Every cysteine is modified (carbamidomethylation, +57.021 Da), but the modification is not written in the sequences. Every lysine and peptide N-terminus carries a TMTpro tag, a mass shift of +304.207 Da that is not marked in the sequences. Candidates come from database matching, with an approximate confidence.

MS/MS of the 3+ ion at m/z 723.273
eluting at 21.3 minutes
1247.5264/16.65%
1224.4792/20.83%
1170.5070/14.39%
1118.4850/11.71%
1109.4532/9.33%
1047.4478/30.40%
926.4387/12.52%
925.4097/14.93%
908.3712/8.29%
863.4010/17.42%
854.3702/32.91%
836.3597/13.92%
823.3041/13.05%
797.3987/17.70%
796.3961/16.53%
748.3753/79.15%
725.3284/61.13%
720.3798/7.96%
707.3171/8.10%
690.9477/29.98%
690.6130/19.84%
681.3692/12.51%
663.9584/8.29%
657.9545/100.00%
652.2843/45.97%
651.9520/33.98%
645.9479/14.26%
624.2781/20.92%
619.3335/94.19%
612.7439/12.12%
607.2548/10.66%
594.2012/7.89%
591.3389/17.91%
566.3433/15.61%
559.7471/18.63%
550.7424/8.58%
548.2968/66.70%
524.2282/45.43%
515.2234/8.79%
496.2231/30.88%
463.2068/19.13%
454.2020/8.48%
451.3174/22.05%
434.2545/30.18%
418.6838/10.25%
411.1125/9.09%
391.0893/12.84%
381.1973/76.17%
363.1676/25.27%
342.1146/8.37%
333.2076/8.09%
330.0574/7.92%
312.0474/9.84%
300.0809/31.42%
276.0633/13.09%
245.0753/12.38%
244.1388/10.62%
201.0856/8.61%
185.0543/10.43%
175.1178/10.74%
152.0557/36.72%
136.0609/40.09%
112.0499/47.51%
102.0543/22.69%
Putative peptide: ENAEDS(+79.97)DAETQDHS(+79.97)R
Certainty: confident
Mods: phosphorylation on S6 and phosphorylation on S14; Molecular formula: C72[13C]7H125N23[15N]2O42P2; Calculated monoisotopic mass: 2166.8065 Da; Intensity explained: 52%; Cleavages seen: 9 of 14; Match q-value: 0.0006; Measured neutral mass: 2166.797 Da; Stretches of unproven order: S6-E9, T10-Q11, D12-H13
Peak identities: 175.1178 = y1 | 342.1146 = y2 | 594.2012 = y4 | 823.3041 = y6 | 434.2545 = b1 | 548.2968 = b2 | 619.3335 = b3 | 748.3753 = b4 | 863.4010 = b5 | 244.1388 = y2-H3PO4 | 381.1973 = y3-H3PO4 | 496.2231 = y4-H3PO4 | 624.2781 = y5-H3PO4 | 725.3284 = y6-H3PO4 | 363.1676 = y6-H3PO4 2+ | 854.3702 = y7-H3PO4 | 925.4097 = y8-H3PO4 | 463.2068 = y8-H3PO4 2+ | 1047.4478 = b7-H3PO4 | 1118.4850 = b8-H3PO4 | 1247.5264 = b9-H3PO4 | 591.3389 = a3 | 720.3798 = a4 | 690.6130 = precursor-H3PO4 3+ | 201.0856 = int(AE) | 245.0753 = int(ED) | 102.0543 = imm E | 690.9477 = precursor-H3PO4 3+ isotope

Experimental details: Sample conditions: fraction: 1. The digest was prepared with trypsin. Ions fragmented via HCD.